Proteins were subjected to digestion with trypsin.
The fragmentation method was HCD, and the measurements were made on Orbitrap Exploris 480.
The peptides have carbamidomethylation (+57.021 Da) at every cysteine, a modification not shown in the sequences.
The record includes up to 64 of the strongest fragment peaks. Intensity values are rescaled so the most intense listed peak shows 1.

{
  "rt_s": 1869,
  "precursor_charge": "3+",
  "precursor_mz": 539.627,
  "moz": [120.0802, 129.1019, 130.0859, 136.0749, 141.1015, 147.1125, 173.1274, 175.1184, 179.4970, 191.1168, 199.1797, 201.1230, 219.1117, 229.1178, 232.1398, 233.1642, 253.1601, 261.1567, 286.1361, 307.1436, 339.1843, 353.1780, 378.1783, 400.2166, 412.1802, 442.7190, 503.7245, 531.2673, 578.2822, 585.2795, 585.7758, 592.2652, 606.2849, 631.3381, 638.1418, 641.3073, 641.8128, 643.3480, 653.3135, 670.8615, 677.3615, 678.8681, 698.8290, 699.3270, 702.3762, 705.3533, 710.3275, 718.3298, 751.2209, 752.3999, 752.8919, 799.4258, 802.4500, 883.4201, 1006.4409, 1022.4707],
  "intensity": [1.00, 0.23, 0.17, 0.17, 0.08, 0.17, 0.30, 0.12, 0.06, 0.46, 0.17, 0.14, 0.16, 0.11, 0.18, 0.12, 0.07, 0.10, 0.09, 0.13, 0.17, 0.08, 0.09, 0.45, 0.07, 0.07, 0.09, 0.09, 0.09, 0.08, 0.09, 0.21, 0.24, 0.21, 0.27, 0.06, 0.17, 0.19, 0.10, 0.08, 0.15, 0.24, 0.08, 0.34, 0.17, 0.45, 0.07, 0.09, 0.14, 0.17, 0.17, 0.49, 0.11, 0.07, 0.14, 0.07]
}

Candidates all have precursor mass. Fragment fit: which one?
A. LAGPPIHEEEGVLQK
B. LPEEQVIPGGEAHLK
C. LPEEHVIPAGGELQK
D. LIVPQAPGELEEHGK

C fits best. b and y ions matched in the spectrum: 2 for A, 2 for B, 8 for C and 2 for D.

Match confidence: 0.99
Explained peaks:
  147.1125 y1
  631.3381 y6
  702.3762 y7
  799.4258 y8
  400.2166 y8++
  606.2849 b5
  705.3533 b6
  353.1780 b6++
  129.1019 y1-H2O
  130.0859 y1-NH3
  677.3615 a6
  412.1802 int(PAGGE)
  592.2652 int(PEEHV)